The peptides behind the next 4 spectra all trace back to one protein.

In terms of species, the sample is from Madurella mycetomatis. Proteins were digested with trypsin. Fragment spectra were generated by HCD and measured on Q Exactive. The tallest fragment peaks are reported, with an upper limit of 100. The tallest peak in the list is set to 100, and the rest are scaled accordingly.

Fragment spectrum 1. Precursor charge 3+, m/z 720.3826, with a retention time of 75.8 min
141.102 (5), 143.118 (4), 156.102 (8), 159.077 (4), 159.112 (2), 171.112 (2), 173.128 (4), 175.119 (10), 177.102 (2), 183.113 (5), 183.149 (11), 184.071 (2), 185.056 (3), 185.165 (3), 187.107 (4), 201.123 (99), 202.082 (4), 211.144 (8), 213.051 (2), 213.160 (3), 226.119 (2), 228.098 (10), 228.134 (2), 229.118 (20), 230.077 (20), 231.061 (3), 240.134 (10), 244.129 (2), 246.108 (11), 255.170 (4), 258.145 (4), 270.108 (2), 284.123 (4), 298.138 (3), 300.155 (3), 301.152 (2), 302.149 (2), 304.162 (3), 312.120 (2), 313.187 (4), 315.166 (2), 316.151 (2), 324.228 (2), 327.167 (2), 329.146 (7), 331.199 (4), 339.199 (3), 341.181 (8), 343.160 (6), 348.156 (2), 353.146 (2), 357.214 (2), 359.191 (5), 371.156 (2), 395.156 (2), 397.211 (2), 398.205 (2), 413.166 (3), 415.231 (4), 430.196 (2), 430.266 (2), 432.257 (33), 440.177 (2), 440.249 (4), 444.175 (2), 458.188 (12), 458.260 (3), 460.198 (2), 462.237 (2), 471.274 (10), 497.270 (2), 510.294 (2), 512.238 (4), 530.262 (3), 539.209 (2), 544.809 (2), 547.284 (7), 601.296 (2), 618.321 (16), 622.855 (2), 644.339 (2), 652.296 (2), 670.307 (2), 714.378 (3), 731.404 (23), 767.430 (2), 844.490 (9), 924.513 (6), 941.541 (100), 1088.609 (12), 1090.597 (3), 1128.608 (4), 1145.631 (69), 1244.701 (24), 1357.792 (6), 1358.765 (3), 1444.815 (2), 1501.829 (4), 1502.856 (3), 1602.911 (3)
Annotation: y1 +R 175.119; y2 +E 304.162; y3 +K 432.257; y4 +D 547.284; y5 +A 618.321; y6 +I 731.404; y7 +I 844.490; y8 +P 941.541; y8^2+ 471.274; y9 +F 1088.609; y9^2+ 544.809; y10 +G 1145.631; y11 +V 1244.701; y11^2+ 622.855; y12 +L 1357.792; y13 +S 1444.815; y14 +G 1501.829; b2 +DI 229.118; b3 +N 343.160; b4 +D 458.188; y3-17 415.231; y4-17 530.262; y5-17 601.296; y5-17^2+ 301.152; y8-17 924.513; y10-17 1128.608; b4-18 440.177; a2 201.123; a3 315.166; a4 430.196; parent-18^3+ 714.378; int. TG 159.077; int. PI-28 183.149; int. LV-28 185.165; int. ND-28 202.082; int. PI 211.144; int. LV 213.160; int. TGS-18 228.098; int. IN 228.134; int. ND 230.077; int. KE-18 240.134; int. DK 244.129; int. TGS 246.108; int. KE 258.145; int. DVT-18 298.138; int. IAD 300.155; int. GFP 302.149; int. DVT 316.151; int. PII 324.228; int. NDV 329.146; int. GSLV 357.214; int. TGSL 359.191; int. PIIAD 510.294
Candidate: DINDVTGSLVGFPIIADKER
Confidence: very strong
Alternative assignments: none close

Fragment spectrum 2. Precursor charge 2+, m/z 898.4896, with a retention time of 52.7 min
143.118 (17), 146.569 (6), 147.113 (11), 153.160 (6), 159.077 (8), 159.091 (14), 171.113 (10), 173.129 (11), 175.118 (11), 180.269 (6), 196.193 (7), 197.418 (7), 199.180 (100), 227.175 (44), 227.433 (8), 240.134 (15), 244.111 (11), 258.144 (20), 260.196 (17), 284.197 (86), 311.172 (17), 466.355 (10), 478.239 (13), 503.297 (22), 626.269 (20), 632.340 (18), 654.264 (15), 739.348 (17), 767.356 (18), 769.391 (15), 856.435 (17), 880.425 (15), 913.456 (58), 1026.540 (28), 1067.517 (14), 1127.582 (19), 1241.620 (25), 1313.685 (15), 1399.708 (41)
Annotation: y1 +K 147.113; y2 +I 260.196; y4 +GW 503.297; y5 +E 632.340; y6 +H 769.391; y7 +S 856.435; y8 +G 913.456; y9 +L 1026.540; y10 +T 1127.582; y11 +N 1241.620; y13 +SA 1399.708; b2 +LI 227.175; b3 +G 284.197; a2 199.180; int. IG-28 143.118; int. SA 159.077; int. IG 171.113; int. GLS-18 240.134; int. GLS 258.144; Imm-W 159.091
Candidate: LIGLSANTLGSHEGWIK
Confidence: very strong
Alternative assignments: none close

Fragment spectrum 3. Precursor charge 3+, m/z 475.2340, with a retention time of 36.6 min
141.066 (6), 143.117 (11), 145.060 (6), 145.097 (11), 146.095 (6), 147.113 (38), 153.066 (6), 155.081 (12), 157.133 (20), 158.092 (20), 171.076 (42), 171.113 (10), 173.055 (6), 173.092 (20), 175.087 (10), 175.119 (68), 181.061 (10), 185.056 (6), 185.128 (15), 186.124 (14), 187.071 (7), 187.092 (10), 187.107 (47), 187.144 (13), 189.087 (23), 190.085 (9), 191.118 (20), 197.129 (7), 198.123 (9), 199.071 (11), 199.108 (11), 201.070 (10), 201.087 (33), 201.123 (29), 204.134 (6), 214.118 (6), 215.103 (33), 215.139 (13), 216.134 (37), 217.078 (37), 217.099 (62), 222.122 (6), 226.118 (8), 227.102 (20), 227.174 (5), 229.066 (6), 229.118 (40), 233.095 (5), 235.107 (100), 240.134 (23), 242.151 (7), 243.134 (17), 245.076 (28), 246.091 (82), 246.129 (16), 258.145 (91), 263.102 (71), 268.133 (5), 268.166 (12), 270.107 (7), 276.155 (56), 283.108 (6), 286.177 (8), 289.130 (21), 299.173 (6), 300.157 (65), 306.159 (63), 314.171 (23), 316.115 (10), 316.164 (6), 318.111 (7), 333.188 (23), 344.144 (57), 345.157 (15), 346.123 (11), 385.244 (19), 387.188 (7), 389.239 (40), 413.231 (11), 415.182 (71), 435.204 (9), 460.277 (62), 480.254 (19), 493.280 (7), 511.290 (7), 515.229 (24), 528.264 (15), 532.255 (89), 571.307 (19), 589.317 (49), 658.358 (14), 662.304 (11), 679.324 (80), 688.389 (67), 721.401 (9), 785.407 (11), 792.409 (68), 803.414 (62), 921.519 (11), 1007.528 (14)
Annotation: y1 +R 175.119; y2 +M 306.159; y3 +E 435.204; y4 +P 532.255; y5 +F 679.324; y6 +I 792.409; y8 +SK 1007.528; b2 +TD 217.078; b3 +E 346.123; y1-17 158.092; y2-17 289.130; y4-17 515.229; y5-17 662.304; b2-18 199.071; a2 189.087; int. DEA 316.115
Candidate: TDEASKIFPEMR
Confidence: very strong
Alternative assignments: none close

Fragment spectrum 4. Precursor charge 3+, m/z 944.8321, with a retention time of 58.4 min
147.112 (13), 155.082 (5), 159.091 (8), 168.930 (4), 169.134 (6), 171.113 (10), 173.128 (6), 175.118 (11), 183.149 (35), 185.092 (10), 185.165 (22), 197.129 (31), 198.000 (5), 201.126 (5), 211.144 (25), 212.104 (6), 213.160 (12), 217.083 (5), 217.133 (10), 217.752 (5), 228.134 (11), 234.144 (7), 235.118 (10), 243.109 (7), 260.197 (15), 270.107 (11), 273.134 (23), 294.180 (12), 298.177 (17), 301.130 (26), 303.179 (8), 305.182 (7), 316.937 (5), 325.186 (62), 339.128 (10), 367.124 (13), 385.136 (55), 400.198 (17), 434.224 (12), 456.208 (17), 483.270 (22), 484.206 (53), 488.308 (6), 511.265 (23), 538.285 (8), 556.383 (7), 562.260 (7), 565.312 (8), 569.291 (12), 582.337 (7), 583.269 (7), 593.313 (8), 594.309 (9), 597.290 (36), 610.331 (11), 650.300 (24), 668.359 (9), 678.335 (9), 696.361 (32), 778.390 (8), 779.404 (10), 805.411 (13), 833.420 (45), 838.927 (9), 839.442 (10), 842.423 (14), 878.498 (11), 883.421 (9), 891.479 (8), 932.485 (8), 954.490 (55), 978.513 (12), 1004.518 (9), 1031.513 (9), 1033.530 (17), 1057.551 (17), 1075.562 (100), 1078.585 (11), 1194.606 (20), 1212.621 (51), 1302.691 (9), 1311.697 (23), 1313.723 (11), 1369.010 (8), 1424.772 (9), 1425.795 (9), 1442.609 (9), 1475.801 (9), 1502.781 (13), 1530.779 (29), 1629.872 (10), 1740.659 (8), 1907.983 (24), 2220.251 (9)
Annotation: y1 +K 147.112; y2 +S 234.144; y3 +A 305.182; y4 +E 434.224; y6 +TD 650.300; y7 +K 778.390; y8 +I 891.479; y9 +S 978.513; y10 +P 1075.562; y10^2+ 538.285; y11 +H 1212.621; y12 +V 1311.697; y13 +I 1424.772; y18 1907.983; y18^2+ 954.490; b11 1194.606; y10-18 1057.551; b2-18 197.129; b3-18 298.177; int. PGD 270.107; int. PIN 325.186; int. PGDD 385.136; int. NWV 400.198; int. PGDDV 484.206; int. PINW 511.265; int. PGDDVI 597.290; int. PINWV 610.331; Imm-W 159.091
Candidate: ITTPINWVPGDDVIVHPSIKTDEASK
Confidence: very strong
Alternative assignments: none close

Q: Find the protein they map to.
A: Mitochondrial peroxiredoxin PRX1 (MMYC01_202536, A0A175W8P5).

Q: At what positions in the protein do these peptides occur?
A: LIGLSANTLGSHEGWIK (72-88), DINDVTGSLVGFPIIADKER (89-108), ITTPINWVPGDDVIVHPSIKTDEASK (178-203), TDEASKIFPEMR (198-209).

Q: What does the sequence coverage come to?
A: Together they cover 69 out of 224 residues (31%).